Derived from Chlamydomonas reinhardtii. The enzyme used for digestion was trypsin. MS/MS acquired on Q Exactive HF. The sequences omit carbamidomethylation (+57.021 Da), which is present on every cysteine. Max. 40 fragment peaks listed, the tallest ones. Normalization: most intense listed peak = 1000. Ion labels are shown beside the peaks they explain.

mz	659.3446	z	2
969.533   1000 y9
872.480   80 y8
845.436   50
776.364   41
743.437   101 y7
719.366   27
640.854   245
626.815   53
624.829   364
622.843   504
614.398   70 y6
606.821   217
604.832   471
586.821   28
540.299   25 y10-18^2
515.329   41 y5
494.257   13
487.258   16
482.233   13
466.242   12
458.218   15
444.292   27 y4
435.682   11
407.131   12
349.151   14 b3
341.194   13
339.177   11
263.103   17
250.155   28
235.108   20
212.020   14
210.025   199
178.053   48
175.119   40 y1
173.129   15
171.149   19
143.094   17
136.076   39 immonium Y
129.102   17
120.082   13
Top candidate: YGQPEEVAGLVR (prob. 0.99)
Modified residues: none
Calculated monoisotopic mass: 1316.6725 Da
Explained intensity: 36%
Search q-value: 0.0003
From protein: 3-oxoacyl-[acyl-carrier-protein] reductase (CHLRE_03g172000v5, Q84X75)
Residues: 287-298
Observed mass: 1316.675 Da
Stretches of unproven order: Y1-Q3, G9-V11